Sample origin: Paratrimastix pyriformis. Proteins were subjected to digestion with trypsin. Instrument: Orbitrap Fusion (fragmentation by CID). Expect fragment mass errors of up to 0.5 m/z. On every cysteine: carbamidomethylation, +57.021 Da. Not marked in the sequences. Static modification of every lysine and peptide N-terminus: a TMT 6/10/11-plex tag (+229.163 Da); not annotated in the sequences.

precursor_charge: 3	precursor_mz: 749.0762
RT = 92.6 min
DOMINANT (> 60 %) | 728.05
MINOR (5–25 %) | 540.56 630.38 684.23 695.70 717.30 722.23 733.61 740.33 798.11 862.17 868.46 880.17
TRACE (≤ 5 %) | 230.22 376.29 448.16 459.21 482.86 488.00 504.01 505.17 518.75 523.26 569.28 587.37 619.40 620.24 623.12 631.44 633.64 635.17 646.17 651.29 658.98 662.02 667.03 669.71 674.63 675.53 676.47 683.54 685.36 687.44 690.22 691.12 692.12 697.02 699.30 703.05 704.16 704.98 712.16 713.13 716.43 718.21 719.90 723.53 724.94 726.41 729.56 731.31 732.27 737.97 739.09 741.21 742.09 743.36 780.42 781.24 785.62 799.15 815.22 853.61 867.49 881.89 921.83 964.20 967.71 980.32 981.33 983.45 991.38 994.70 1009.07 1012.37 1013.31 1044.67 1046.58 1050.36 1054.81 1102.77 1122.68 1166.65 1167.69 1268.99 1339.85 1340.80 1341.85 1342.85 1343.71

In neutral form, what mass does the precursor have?
From (m/z − 1.00728) × 3 we get 2244.207 Da.

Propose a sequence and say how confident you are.
TKFEDWTVEQM[Oxidation]K (95%)

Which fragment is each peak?
540.56: b5++; 733.61: b8++; 798.11: b9++; 862.17: b10++; 376.29: y1; 1166.65: y7; 651.29: y3; 523.26: y2

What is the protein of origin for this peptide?
Gut-specific cysteine proteinase (PAPYR_6315, A0ABQ8UFJ1), residues 40 to 51.

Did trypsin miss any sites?
Count: 1. Location: after K2.

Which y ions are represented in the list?
y1, y2, y3 and y7.

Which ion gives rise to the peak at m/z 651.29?
m/z 651.29 corresponds to y3, i.e. the last 3 residues (QMK), charge 1+.